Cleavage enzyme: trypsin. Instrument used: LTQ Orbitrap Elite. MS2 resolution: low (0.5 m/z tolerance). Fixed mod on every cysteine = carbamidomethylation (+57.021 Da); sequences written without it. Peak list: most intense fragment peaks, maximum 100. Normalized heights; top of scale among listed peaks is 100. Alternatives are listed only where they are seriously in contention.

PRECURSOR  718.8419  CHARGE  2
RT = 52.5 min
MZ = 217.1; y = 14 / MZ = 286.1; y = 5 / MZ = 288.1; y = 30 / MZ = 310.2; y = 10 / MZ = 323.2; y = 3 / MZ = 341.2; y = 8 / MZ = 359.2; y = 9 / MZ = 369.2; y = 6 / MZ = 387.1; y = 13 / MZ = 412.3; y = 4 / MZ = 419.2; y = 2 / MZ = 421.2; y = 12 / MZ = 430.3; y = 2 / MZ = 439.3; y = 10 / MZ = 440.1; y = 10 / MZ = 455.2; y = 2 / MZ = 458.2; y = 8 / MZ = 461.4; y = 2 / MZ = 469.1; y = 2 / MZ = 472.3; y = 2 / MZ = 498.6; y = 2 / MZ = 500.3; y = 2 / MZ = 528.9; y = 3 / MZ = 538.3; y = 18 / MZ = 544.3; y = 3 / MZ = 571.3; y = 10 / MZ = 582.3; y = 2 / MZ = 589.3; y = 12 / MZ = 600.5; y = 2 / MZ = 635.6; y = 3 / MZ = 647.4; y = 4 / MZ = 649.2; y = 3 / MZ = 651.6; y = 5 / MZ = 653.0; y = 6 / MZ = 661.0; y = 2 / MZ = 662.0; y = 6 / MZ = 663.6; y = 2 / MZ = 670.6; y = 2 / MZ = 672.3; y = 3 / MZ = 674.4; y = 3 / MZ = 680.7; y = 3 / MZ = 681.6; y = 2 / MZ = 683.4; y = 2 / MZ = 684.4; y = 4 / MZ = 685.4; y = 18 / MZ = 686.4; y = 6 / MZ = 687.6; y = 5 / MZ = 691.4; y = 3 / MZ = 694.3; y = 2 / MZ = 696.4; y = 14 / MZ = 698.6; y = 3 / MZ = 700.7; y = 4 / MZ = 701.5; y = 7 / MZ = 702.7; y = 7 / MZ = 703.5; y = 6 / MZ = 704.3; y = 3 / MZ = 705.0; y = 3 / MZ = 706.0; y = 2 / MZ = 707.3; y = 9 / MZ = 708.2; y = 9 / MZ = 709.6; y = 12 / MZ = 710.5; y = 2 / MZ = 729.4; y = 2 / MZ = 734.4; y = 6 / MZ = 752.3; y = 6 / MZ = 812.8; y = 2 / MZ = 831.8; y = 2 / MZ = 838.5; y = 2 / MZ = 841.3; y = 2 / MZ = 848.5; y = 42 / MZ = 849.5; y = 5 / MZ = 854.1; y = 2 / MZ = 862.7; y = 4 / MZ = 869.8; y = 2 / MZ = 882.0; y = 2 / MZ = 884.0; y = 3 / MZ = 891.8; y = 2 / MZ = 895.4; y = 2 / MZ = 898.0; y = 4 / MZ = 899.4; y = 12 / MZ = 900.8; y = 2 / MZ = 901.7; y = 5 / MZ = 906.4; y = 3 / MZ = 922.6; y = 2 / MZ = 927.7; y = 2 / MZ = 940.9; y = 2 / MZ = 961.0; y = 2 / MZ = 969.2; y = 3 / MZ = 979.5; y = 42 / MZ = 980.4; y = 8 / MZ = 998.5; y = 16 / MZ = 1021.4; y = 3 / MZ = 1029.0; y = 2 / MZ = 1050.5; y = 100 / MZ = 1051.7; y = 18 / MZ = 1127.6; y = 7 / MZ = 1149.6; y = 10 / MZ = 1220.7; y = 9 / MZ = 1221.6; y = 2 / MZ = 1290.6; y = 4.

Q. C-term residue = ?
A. K, lysine.

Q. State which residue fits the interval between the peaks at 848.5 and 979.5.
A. The two peaks differ by 131.0; this matches methionine (M), residue mass 131.0.

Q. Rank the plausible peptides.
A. TDAVAMYFVEYK
Assignment confidence: almost certain

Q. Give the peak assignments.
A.
217.1	b2
288.1	b3
310.2	y2
359.2	a4
369.2	b4-H2O
387.1	b4
421.2	y3-H2O
430.3	a5
439.3	y3
458.2	b5
538.3	y4
571.3	b6-H2O
589.3	b6
685.4	y5
686.4	y5 M+1
734.4	b7-H2O
752.3	b7
848.5	y6
849.5	y6 M+1
899.4	b8
979.5	y7
998.5	b9
1050.5	y8
1051.7	y8 M+1
1127.6	b10
1149.6	y9
1220.7	y10
1221.6	y10 M+1
1290.6	b11

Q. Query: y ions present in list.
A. y2, y3, y4, y5, y6, y7, y8, y9 and y10.

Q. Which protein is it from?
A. 50S ribosomal protein L17, putative (Tb08.11J15.1100, Q57YI7), residues 155 to 166.

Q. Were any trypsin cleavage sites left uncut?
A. No, none.